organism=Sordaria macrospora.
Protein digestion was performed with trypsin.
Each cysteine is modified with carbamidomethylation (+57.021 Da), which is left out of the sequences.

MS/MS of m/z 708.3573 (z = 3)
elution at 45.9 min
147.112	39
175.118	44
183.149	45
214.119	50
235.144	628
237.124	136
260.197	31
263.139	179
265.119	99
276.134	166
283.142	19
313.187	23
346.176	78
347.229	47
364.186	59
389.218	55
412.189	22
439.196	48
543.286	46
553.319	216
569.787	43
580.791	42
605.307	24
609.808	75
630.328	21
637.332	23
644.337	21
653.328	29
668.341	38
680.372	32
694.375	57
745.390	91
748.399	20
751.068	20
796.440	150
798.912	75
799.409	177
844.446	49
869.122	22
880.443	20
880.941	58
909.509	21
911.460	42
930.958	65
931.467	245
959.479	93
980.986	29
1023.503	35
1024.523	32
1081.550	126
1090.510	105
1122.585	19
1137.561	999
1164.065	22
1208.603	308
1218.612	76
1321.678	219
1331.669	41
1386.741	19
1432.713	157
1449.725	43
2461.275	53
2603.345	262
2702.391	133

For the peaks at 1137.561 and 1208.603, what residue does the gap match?
That is a gap of 71.042, so it matches alanine (A) (residue mass 71.037).

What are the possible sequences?
YVTYFQLAPEDKDHQLR
Match probability: 99%
Competing matches: none in contention

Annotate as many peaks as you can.
175.118: y1 +R
553.319: y4 +HQL
668.341: y5 +D
796.440: y6 +K
911.460: y7 +D
1137.561: y9 +PE
1208.603: y10 +A
1321.678: y11 +L
1449.725: y12 +Q
798.912: y13 2+ +F
880.443: y14 2+ +Y
930.958: y15 2+ +T
263.139: b2 +YV
364.186: b3 +T
1023.503: y8-NH3
1432.713: y12-NH3
346.176: b3-H2O
235.144: a2
237.124: internal TY-CO
265.119: internal TY
276.134: internal FQ
313.187: internal QLA
389.218: internal FQL
439.196: internal YFQ
Likely interfering peptide: KVAAELGDRPNVHILHGDLTNYASLK/4 at m/z 708.63, with y1 147.112, y2 260.197, y3 347.229, y9 1024.523, y10 1081.550, y11 1218.612